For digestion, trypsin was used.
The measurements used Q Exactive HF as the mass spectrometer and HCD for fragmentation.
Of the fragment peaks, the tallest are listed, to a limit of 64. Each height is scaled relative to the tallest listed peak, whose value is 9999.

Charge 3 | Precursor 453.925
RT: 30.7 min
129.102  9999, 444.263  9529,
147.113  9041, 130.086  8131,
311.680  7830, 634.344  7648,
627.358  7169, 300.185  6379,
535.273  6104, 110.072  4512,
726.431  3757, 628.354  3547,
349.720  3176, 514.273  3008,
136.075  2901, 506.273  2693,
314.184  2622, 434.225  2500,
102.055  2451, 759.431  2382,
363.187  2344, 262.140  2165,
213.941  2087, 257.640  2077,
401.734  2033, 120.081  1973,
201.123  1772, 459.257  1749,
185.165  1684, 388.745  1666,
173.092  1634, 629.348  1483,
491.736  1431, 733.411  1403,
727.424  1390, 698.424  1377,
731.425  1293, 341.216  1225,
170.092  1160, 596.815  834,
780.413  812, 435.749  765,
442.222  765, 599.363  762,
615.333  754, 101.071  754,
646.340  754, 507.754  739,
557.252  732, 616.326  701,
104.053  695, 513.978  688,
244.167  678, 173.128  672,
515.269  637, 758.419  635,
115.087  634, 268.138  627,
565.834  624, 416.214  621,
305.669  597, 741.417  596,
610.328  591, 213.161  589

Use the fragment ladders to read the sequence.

A precursor at m/z 453.925 with charge 3+ means a neutral mass of 1358.753 Da.

y series from the C-terminal end, starting value H2O + H+ (19.018):
y1 147.113: +128.095 = K
y2 262.140: +115.027 = D
y3 363.187: +101.047 = T
y4 434.225: +71.038 = A
y5 535.273: +101.048 = T
y6 634.344: +99.071 = V
y7 733.411: +99.067 = V
Spacing between the final y ion and MH+: 626.35 = a gap of unknown composition

b series, reading in from the N-terminus, initial value a proton (1.007):
b 514.273: +513.266 = a gap of unknown composition
b 627.358: +113.085 = L/I
b 726.431: +99.073 = V

The steps fix (513.266 Da)LVVTATDK, where a mass stands for residues that they leave open. Any L could be I.

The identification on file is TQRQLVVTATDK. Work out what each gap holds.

513.266 = TQRQ (calculated 513.266)
Its calculated mass is 1358.752 Da, and the precursor gives 1358.753.

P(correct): 99%
Peak identities: 147.113 is y1, 262.140 is y2, 363.187 is y3, 434.225 is y4, 535.273 is y5, 268.138 is y5(2+), 634.344 is y6, 733.411 is y7, 565.834 is y10(2+), 514.273 is b4, 257.640 is b4(2+), 627.358 is b5, 314.184 is b5(2+), 726.431 is b6, 129.102 is y1-18, 130.086 is y1-17, 173.092 is y3-18(2+), 416.214 is y4-18, 616.326 is y6-18, 610.328 is b5-17, 305.669 is b5-17(2+), 599.363 is a5, 173.128 is VT-28 internal, 185.165 is LV-28 internal, 201.123 is VT internal, 213.161 is LV internal, 341.216 is QLV internal, 101.071 is imm. Q